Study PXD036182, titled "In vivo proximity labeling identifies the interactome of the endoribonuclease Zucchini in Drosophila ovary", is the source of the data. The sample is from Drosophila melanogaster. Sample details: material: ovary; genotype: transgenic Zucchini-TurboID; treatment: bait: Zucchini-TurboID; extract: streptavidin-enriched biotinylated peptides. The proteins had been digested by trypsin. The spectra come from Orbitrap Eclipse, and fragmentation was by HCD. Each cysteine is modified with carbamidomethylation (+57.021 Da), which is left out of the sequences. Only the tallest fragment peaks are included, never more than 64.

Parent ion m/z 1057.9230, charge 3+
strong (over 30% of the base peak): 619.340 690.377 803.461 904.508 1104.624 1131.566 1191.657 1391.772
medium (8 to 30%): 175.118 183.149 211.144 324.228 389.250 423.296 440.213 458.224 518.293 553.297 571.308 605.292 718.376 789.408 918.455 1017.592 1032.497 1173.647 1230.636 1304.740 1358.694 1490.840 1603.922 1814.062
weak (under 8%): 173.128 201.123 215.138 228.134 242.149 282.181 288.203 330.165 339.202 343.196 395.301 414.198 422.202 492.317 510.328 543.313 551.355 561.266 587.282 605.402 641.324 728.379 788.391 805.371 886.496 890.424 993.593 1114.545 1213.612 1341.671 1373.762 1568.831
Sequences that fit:
1) GAITDIFAENVVQPLLVSISSITLATETIR	99%
Theoretical neutral mass: 3170.7438 Da | Mass error: +1.0 ppm | Explained intensity: 91% | Measured neutral mass: 3170.747 Da
Ion assignments: 1191.657 y(11) | 904.508 y(8) | 1391.772 y(13) | 690.377 y(6) | 1104.624 y(10) | 619.340 y(5) | 803.461 y(7) | 1131.566 b(11) | 1017.592 y(9) | 1304.740 y(12) | 1490.840 y(14) | 1358.694 b(13) | 571.308 b(6) | 324.228 int PLL | 211.144 int PL | 458.224 b(5) | 1230.636 b(12) | 1814.062 y(17) | 718.376 b(7) | 518.293 y(4) | 183.149 int PL-CO | 389.250 y(3) | 789.408 b(8) | 440.213 b(5)-H2O | 918.455 b(9) | 423.296 int PLLV | 175.118 y(1) | 1603.922 y(15) | 1173.647 y(11)-H2O | 553.297 b(6)-H2O | 1032.497 b(10) | 242.149 b(3) | 543.313 a(6) | 1114.545 b(11)-NH3 | 1341.671 b(13)-NH3 | 339.202 int QPL | 1373.762 y(13)-H2O | 1213.612 b(12)-NH3 | 510.328 int PLLVS | 215.138 int IT | 343.196 b(4) | 886.496 y(8)-H2O | 1568.831 b(15) | 173.128 int SI-CO | 414.198 int AENV | 330.165 int ITD | 201.123 int SI | 288.203 y(2) | 228.134 int VQ